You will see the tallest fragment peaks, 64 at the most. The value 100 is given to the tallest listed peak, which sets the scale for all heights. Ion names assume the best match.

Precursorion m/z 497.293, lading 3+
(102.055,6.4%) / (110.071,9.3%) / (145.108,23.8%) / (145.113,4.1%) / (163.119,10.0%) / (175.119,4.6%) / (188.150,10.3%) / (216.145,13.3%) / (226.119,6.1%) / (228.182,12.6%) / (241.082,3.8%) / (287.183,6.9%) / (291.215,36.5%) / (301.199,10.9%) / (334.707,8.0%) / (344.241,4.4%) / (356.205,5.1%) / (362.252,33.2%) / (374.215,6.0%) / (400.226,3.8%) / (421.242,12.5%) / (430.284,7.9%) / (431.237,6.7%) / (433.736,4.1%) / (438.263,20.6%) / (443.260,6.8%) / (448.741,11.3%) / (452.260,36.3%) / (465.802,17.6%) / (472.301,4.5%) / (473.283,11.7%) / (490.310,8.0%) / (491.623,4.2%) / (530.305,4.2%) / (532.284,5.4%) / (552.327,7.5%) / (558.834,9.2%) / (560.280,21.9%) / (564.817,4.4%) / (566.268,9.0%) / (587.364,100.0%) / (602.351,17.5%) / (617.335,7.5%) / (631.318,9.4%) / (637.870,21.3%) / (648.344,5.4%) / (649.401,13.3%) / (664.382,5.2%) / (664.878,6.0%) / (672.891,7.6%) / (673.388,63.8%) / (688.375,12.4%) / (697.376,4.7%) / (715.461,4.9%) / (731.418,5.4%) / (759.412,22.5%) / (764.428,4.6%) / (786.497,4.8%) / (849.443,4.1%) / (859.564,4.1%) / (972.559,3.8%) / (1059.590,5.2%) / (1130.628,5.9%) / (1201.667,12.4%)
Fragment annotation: 291.215 [y1 +K(+144.10)]; 362.252 [y2 +A]; 490.310 [y3 +Q]; 587.364 [y4 +P]; 859.564 [y5 +K(+144.10)]; 430.284 [y5^2]; 465.802 [y6^2 +A]; 558.834 [y8^2 +GE]; 602.351 [y9^2 +S]; 637.870 [y10^2 +A]; 216.145 [b1 +(+144.10)-A]; 287.183 [b2 +A]; 374.215 [b3 +S]; 431.237 [b4 +G]; 560.280 [b5 +E]; 631.318 [b6 +A]; 452.260 [b7^2 +K(+144.10)]; 564.817 [b9^2 +PQ]; 344.241 [y2-H2O]; 472.301 [y3-H2O]; 473.283 [y3-NH3]; 356.205 [b3-H2O]; 443.260 [b7-H2O^2]; 188.150 [a1]; 532.284 [a5]; 491.623 [precursor-NH3^3]; 226.119 [PQ internal]; 530.305 [GEAK(+144.10) internal]; 102.055 [Imm-E]; 145.108 [whole tag]
Best match: (+144.10)-AASGEAK(+144.10)PQAK(+144.10)
Confidence: 0.99
PTMs: an iTRAQ 4-plex tag on the N-terminus, an iTRAQ 4-plex tag on K7 and an iTRAQ 4-plex tag on K11; Elemental formula: C56[13C]9H112N17[15N]3O19; Theoretical neutral mass: 1488.8626 Da; Bond coverage: 10 of 10; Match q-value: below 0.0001; Protein's organism: Mus musculus; Residues the ladder does not order: none

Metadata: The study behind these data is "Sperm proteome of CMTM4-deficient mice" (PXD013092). The sample originates from Mus musculus. Conditions of this sample: material: sperm; itraq mix: Cmtm4 knockout and wild type. The digest was prepared with trypsin. The measurements were made on Q Exactive.